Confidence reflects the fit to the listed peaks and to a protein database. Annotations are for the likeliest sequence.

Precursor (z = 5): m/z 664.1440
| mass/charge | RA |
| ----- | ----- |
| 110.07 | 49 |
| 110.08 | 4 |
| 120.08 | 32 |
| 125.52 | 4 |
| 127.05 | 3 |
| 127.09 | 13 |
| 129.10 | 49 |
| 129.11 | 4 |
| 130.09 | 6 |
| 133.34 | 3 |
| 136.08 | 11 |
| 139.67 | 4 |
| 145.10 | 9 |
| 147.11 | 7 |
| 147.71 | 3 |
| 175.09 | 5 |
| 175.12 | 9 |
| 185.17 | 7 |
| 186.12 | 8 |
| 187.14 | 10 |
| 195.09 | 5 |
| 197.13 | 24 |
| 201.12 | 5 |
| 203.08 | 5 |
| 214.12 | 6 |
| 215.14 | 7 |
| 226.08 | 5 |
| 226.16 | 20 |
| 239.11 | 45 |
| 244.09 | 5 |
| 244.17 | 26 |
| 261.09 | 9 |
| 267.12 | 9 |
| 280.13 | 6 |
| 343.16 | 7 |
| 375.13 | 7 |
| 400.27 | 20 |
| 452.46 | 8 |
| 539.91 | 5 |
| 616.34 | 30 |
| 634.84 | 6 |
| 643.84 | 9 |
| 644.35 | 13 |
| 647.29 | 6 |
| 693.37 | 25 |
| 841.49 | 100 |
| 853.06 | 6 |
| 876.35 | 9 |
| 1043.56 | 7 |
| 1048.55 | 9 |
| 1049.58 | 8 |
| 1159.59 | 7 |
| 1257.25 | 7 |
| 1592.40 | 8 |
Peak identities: 147.11: y1, 244.17: y2, 400.27: y3, 616.34: y5, 841.49: y7, 1043.56: y9, 239.11: b2, 643.84: b12^2+, 693.37: b13^2+, 644.35: b18^3+, 129.10: y1-H2O, 130.09: y1-NH3, 226.16: y2-H2O, 634.84: b12-H2O^2+, 175.09: internal AM-CO, 186.12: internal NV-CO, 187.14: internal TI-CO, 197.13: internal TI-H2O, 203.08: internal AM, 214.12: internal NV, 215.14: internal TI, 226.08: internal EN-H2O, 244.09: internal EN, 261.09: internal ME, 343.16: internal ENV, 375.13: internal MEN, 110.07: immonium H, 120.08: immonium F
Interpretation: HTIFGRVVGGFDVLTAMENVESDPKTDRPK via the M+1 peak
Estimated probability: 90%
Theoretical neutral mass: 3314.6718 Da
Explained intensity: 76%
Observed mass: 3315.684 Da (M+1 peak)
Stretches of unproven order: H1-T2, I3-D12, L14-E18, N19-E21, S22-D23, P24-K25, T26-D27

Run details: The sample originates from Homo sapiens. enzyme=trypsin. Fragmentation: HCD.